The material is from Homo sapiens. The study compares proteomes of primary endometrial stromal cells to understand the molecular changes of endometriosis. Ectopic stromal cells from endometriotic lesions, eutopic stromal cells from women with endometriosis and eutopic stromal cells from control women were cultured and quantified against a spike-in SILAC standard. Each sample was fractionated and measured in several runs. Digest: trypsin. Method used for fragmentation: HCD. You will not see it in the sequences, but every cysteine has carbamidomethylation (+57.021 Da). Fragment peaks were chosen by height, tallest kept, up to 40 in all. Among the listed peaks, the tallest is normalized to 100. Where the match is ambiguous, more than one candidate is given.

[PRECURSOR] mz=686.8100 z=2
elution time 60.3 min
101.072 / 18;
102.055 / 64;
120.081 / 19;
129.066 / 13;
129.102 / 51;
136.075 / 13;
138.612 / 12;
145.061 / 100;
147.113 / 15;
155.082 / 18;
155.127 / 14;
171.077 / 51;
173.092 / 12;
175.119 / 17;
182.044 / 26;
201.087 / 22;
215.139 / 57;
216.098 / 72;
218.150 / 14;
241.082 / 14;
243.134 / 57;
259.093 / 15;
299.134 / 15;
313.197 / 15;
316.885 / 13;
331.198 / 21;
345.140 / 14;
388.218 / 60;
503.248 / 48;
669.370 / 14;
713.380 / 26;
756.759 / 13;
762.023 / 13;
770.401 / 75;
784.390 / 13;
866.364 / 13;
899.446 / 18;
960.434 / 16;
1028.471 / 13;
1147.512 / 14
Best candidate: SGAEEQ(deam)GPIDGPSK (90%)
PTMs: deamidation on Q6; Calculated monoisotopic mass: 1371.6154 Da; Bonds covered: 10 of 13; Protein: Trans-Golgi network integral membrane protein 2 (TGOLN2, O43493); Location: 224-237; Observed mass: 1371.605 Da
Fragment matches: y1 at 147.113, y3 at 331.198, y4 at 388.218, y5 at 503.248, y7 at 713.380, y8 at 770.401, y9 at 899.446, b2 at 145.061, b3 at 216.098, b4 at 345.140, y1-H2O at 129.102, internal-GA-CO at 101.072, internal-GA at 129.066, internal-GP at 155.082, internal-AE-CO at 173.092, internal-AE at 201.087, internal-EE-H2O at 241.082, internal-EE at 259.093, imm(E) at 102.055